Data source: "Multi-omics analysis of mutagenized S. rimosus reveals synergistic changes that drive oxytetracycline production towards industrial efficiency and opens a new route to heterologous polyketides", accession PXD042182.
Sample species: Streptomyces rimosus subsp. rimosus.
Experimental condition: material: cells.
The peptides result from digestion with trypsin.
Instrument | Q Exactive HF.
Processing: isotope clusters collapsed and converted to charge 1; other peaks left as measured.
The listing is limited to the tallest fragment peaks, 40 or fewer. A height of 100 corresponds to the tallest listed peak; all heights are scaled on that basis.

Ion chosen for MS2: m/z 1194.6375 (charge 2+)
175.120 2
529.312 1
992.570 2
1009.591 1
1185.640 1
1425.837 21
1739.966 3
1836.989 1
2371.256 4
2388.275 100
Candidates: {"ASVYVEAGADGIFVPGAVRPGTVR": "about even"}
Neutral mass: 2387.260 Da
Peak assignments:
175.120 2 y1+
529.312 1 y5+
992.570 2 y10-NH3+
1009.591 1 y10+
1185.640 1 p-H2O++
1425.837 21 y14+
1739.966 3 y18+
1836.989 1 ?
2371.256 4 ?
2388.275 100 p+